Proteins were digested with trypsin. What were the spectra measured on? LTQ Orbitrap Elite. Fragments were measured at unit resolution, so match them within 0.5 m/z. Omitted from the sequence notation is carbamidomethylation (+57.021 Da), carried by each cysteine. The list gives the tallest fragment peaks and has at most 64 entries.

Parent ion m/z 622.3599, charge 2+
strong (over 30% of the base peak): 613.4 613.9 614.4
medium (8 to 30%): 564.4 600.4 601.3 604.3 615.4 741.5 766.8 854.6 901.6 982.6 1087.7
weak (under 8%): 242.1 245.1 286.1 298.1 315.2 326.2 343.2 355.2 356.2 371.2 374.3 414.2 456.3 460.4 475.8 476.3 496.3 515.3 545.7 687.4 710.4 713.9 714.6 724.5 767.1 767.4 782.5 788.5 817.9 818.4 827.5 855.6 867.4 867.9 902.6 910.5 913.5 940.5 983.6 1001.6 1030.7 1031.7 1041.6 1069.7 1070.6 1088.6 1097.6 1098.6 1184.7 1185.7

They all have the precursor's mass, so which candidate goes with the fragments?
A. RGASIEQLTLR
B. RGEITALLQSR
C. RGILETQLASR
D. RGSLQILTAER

B

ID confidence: 99%
Fragment matches: y6 at 687.4 | y7 at 788.5 | y8 at 901.6 | y9 at 1030.7 | y10 at 1087.7 | b3 at 343.2 | b4 at 456.3 | b7 at 741.5 | b8 at 854.6 | b9 at 982.6 | y2-NH3 at 245.1 | b3-NH3 at 326.2 | b7-NH3 at 724.5 | a3 at 315.2 | a6 at 600.4 | a10 at 1041.6 | p-H2O++ at 613.4 | b8 isotope at 855.6 | y8 isotope at 902.6 | b9 isotope at 983.6 | y9 isotope at 1031.7 | y10 isotope at 1088.6